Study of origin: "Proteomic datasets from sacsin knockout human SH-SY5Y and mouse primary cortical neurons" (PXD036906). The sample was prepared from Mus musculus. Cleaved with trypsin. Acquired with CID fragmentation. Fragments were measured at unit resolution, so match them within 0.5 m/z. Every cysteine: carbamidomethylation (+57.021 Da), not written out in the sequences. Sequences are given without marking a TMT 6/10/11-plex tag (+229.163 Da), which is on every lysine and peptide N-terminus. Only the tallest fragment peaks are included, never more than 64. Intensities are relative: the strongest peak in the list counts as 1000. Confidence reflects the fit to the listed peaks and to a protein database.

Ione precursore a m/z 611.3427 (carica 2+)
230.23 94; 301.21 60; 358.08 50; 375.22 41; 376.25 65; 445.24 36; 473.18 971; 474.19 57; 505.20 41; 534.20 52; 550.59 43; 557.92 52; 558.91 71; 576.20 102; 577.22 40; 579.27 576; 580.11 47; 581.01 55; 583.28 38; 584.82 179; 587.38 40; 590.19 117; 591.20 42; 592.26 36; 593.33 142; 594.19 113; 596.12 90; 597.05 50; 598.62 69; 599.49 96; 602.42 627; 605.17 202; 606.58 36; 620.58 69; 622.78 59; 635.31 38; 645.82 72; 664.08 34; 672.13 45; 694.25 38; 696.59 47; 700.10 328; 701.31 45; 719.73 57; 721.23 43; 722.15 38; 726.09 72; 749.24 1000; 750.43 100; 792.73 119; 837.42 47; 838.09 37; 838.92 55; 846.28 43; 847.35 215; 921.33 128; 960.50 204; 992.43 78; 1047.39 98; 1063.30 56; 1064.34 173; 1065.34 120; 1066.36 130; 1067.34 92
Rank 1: AGDGGIFISR
Probability correct: 99%
Runners-up: none
Bonds covered: 7 of 9
From protein: Protein scribble homolog (Scrib, Q80U72)
Protein's organism: Mus musculus
Neutral mass: 1220.671 Da
Residues whose order the peaks leave open: G2-D3
Fragment ions:
y5	635.31
y7	749.24
y9	921.33
b1	301.21
b3	473.18
b6	700.10
b7	847.35
b8	960.50
b9	1047.39
y4-NH3	505.20
y8-H2O	846.28
a3	445.24
parent-H2O^2+	602.42
b3 isotope	474.19
y7 isotope	750.43